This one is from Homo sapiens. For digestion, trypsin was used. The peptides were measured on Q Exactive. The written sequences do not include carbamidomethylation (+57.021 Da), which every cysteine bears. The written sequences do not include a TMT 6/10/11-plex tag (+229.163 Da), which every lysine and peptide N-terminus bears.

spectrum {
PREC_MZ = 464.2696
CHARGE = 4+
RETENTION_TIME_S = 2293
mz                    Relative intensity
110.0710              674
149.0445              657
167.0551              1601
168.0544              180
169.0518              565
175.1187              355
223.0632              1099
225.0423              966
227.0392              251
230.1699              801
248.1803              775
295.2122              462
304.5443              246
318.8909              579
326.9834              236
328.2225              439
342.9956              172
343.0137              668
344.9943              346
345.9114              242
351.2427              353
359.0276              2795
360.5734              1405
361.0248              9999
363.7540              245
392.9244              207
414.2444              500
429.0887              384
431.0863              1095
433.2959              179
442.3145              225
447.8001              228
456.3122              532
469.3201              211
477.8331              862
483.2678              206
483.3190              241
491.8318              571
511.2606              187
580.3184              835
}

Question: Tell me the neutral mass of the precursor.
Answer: 1853.049 Da; that is (m/z − 1.00728) times 4.

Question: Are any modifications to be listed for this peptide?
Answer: Yes. Modification entry: phosphorylation on S9.

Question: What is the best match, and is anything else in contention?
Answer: RKPAAPPPS[+79.9663]PAAR (98%)

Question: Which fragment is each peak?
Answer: y1 at 175.12 | whole tag at 230.17 | b4(3+) at 304.54 | b5(3+) at 328.22 | b6(3+) at 360.57 | b2-NH3(2+) at 363.75 | b7(3+) at 392.92 | y4 at 414.24 | b4-NH3(2+) at 447.80 | b4(2+) at 456.31 | y5-H3PO4 at 483.27 | b5-NH3(2+) at 483.32 | b5(2+) at 491.83 | y6-H3PO4 at 580.32

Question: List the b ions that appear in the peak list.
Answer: b4, b5, b6 and b7.

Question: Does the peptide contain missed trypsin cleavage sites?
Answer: missed=1; after R1.